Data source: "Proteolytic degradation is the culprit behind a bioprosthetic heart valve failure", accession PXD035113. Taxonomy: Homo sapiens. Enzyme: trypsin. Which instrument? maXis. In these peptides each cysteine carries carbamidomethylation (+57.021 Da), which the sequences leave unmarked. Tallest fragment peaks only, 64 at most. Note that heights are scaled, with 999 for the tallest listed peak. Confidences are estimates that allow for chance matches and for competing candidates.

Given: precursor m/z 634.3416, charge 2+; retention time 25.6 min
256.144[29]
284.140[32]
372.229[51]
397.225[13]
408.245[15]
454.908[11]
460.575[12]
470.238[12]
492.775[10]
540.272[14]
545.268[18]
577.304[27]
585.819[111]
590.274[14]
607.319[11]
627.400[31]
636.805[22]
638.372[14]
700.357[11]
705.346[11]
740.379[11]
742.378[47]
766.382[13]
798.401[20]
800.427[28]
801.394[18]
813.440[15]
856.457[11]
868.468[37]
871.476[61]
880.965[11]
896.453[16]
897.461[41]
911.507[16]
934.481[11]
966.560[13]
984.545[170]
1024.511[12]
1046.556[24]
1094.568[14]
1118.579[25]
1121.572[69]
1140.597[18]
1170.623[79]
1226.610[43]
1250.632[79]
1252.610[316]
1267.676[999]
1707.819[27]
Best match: PWLEDRVPQK (confidence 0.99)
Molecular formula: C58H90N16O16; Monoisotopic mass: 1266.6721 Da; Bond coverage: 6 of 9; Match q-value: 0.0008; From protein: Alpha-actinin-4 (ACTN4, O43707); Organism: Homo sapiens; Neutral mass: 1266.669 Da; Peptide ends: one end was not made by the enzyme
Annotation:
256.14  a2
284.14  b2
372.23  y3
397.23  b3
492.78  y8++
577.30  y9-NH3++
585.82  y9++
627.40  y5
868.47  a7
871.48  y7
896.45  b7
984.55  y8
1121.57  b9
1170.62  y9
1267.68  p